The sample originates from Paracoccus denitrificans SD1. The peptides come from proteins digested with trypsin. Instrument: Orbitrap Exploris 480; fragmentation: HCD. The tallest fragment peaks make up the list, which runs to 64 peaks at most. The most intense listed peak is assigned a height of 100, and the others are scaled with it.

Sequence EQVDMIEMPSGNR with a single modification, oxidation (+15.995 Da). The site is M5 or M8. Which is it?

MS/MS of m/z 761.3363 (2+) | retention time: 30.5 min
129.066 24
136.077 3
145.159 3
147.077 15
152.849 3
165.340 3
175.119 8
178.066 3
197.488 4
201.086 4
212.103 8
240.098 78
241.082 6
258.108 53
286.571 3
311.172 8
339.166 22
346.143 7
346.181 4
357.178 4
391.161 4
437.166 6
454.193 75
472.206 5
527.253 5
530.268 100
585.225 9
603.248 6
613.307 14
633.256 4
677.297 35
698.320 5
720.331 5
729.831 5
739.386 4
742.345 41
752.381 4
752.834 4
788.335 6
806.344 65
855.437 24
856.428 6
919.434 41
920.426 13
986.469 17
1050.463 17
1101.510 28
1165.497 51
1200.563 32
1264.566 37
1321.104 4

The observation of y6 at 677.297, y7 at 806.344 and y8 at 919.434 is consistent with M8 and inconsistent with M5. M8 is the modified position, so the peptide reads EQVDMIEM(ox)PSGNR.

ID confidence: secure, 99%
Peak annotations:
175.119 y1
240.098 b2-H2O
241.082 b2-NH3
258.108 b2
339.166 b3-H2O
346.143 int VDM
346.181 y3
357.178 b3
454.193 b4-H2O
472.206 b4
530.268 y5
585.225 b5-H2O
603.248 b5
613.307 y6-CH4SO
677.297 y6
698.320 b6-H2O
742.345 y7-CH4SO
752.834 precursor-NH3 2+
788.335 y7-H2O
806.344 y7
855.437 y8-CH4SO
919.434 y8
986.469 y9-CH4SO
1050.463 y9
1165.497 y10
1200.563 y11-CH4SO
1264.566 y11